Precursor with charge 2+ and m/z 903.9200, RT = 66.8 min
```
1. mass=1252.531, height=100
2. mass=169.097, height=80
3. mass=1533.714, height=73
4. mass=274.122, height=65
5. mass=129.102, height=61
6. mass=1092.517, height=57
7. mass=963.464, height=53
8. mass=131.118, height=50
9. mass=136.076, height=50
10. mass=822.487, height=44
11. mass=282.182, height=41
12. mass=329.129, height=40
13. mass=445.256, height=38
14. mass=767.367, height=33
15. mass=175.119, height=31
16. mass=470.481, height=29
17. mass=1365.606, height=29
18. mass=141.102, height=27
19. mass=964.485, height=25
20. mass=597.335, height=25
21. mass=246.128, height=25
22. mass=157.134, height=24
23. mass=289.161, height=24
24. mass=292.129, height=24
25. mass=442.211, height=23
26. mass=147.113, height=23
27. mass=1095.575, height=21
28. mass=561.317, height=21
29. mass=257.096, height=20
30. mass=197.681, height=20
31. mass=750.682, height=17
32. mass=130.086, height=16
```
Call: IC[+57.0215]PALC[+57.0215]EGSC[+57.0215]TLGVNR
Confidence: 99%
Modifications: carbamidomethylation on C2, carbamidomethylation on C6 and carbamidomethylation on C10
Chemical formula: C72H123N23O25S3
Error: +1.8 ppm
Cleavages seen: 8 of 15
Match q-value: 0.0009
Order taken from the database: I1-C2, P3-A4, G8-L12, G13-V14
Fragment matches: internal PA-CO = 141.10, internal PA = 169.10, y1 = 175.12, a2 = 246.13, b2 = 274.12, internal PAL = 282.18, y2 = 289.16, internal C[+57.0215]PA = 329.13, b4 = 442.21, y4 = 445.26, y14²⁺ = 767.37, y9 = 963.46, y10 = 1092.52, y11 = 1252.53, y12 = 1365.61, y14 = 1533.71

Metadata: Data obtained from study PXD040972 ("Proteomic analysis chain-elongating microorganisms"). Protease used: trypsin. Instrument: Q Exactive, HCD.